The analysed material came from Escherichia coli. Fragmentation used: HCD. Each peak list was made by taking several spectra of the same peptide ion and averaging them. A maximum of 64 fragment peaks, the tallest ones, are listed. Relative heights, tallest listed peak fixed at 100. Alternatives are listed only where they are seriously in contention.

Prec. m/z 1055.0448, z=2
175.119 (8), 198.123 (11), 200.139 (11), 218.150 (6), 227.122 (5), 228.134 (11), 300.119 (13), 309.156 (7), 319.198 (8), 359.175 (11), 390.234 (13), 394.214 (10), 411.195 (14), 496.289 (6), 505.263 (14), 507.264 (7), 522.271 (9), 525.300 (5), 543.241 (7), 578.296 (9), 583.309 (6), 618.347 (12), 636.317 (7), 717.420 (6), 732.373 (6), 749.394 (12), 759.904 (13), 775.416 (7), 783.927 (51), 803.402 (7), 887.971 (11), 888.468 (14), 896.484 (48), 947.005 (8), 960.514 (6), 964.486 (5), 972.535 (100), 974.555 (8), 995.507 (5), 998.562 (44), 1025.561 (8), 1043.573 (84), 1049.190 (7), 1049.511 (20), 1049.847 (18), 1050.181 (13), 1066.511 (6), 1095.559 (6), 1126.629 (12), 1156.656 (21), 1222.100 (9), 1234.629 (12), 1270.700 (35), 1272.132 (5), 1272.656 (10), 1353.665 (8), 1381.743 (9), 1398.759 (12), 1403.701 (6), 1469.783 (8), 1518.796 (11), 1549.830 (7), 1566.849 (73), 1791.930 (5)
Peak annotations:
972.535	y10
1043.573	y11
1566.849	y16
783.927	y16++
896.484	y18++
1270.700	y13
1156.656	y12
411.195	int. PAQN
888.468	y18-NH3++ isotope
505.263	y5
300.119	b3-H2O
390.234	y4
1398.759	y14
618.347	y6
228.134	int. NI
200.139	y2-H2O
887.971	y18-NH3++
394.214	int. PQPA
1381.743	y14-NH3
522.271	int. PQPAQ
319.198	y3
947.005	y19++
1025.561	y11-H2O
1469.783	y15
775.416	y16-NH3++
636.317	int. PQPAQN
543.241	b5
1549.830	y16-NH3
583.309	int. PSAVID
1066.511	b10
218.150	y2
717.420	y7
Shortlist:
#1 DTTPQPAQNIAPSAVIDATAK 99%
Modifications: none; Calculated monoisotopic mass: 2108.0750 Da; Bonds covered: 15 of 20; Protein: UDP-3-O-(3-hydroxymyristoyl)glucosamine N-acyltransferase (lpxD, P21645); Position in protein: 91-111; Organism: Escherichia coli; Order taken from the database: D1-T2, P4-Q5, P12-A14, A20-K21